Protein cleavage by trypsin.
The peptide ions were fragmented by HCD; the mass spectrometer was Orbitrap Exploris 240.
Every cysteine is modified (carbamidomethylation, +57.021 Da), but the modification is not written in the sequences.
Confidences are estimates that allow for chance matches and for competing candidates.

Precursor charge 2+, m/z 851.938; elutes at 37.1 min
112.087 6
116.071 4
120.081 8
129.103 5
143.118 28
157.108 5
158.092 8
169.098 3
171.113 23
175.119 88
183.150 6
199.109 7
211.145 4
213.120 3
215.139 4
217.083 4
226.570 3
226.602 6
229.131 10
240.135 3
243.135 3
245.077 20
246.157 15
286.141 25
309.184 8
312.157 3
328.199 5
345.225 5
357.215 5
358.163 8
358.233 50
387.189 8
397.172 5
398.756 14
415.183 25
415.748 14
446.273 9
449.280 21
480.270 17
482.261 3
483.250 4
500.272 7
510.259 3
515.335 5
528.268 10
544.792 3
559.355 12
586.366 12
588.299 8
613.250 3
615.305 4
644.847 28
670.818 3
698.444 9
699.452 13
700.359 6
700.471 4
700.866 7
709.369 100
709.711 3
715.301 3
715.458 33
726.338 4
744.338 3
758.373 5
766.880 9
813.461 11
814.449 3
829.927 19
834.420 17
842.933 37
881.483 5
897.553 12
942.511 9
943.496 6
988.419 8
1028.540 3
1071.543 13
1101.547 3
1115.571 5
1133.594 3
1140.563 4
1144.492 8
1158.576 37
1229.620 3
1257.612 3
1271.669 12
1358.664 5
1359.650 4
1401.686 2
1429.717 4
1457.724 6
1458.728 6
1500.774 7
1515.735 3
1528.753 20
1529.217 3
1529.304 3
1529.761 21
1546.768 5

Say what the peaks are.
{"175.119": "y1", "246.157": "y2", "345.225": "y3", "446.273": "y4", "559.355": "y5", "715.458": "y6", "415.748": "y7++", "480.270": "y8++", "544.792": "y9++", "588.299": "y10++", "644.847": "y11++", "709.369": "y12++", "766.880": "y13++", "171.113": "b2", "286.141": "b3", "415.183": "b4", "528.268": "b5", "615.305": "b6", "744.338": "b7", "988.419": "b9", "1257.612": "b11", "1358.664": "b12", "1457.724": "b13", "1528.753": "b14", "157.108": "y1-H2O", "158.092": "y1-NH3", "229.131": "y2-NH3", "328.199": "y3-NH3", "698.444": "y6-NH3", "813.461": "y7-NH3", "942.511": "y8-NH3", "1071.543": "y9-NH3", "1158.576": "y10-NH3", "1271.669": "y11-NH3", "700.359": "y12-H2O++", "700.866": "y12-NH3++", "1515.735": "y13-NH3", "758.373": "y13-NH3++", "397.172": "b4-H2O", "510.259": "b5-H2O", "726.338": "b7-H2O", "670.818": "b12-H2O++", "143.118": "a2", "387.189": "a4", "500.272": "a5", "1429.717": "a13", "842.933": "prec-H2O++", "215.139": "internal LT", "217.083": "internal SE", "243.135": "internal EL", "245.077": "internal DE", "358.163": "internal LDE", "112.087": "imm(R-NH3)", "1458.728": "b13 isotope", "1529.761": "b14 isotope"}

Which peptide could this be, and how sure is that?
GLDELSEEDRLTVAR
Confidence in the match: 99%

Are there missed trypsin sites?
Missed cleavage count: 1; located after R10.

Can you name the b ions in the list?
b2, b3, b4, b5, b6, b7, b9, b11, b12, b13 and b14.

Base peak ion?
mz=709.369; ion=y12++; description=the last 12 residues (ELSEEDRLTVAR), charge 2+